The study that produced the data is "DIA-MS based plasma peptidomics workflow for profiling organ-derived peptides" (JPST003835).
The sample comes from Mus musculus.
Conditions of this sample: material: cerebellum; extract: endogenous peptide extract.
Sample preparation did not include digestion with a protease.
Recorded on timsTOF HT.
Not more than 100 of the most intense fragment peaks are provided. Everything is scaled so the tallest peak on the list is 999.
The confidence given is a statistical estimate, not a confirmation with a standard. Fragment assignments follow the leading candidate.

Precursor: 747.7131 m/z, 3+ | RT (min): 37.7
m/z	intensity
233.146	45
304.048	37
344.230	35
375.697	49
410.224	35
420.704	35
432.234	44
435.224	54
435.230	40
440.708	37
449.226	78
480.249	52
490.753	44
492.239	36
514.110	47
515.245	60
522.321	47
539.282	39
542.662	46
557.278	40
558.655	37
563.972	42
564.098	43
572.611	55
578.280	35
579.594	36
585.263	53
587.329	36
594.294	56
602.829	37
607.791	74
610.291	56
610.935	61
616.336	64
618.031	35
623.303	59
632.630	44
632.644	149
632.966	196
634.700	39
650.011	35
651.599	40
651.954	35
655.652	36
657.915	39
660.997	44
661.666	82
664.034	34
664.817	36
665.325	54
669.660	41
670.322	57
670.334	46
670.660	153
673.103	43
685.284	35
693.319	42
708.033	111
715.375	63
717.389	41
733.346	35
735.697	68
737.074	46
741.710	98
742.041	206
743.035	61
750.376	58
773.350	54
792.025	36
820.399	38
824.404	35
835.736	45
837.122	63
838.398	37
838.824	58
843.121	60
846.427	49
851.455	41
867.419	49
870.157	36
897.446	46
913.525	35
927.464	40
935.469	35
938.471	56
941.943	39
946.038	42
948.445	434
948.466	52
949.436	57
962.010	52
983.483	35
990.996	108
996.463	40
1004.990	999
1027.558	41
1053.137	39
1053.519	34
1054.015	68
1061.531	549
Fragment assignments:
y2 +LT	233.146
y8	913.525
y9 +N	1027.558
y15(2+)	949.436
b3 +KSK	344.230
b6 +NYE	750.376
b6(2+)	375.697
b7 +F	897.446
b7(2+)	449.226
b9(2+) +MW	607.791
b10(2+) +N	664.817
b13(2+) +PHL	838.398
b15(2+) +GY	948.445
b16(2+) +I	1004.990
b17(2+) +L	1061.531
b6-NH3	733.346
b7-NH3(2+)	440.708
b12-NH3(2+)	773.350
b16-NH3(2+)	996.463
parent-H2O(3+)	741.710
parent-NH3(3+)	742.041
b10(2+)+i	665.325
Ranking:
* KSKNYEFMWNPHLGYILT (0.99)
Mods: none; Bond coverage: 9 of 17; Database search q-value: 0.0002; Source protein: Creatine kinase B-type (Ckb, Q04447); Protein positions: 265-282; Protein's organism: Mus musculus; Stretches of unproven order: K1-K3, N4-E6, M8-W9, P11-L13, G14-Y15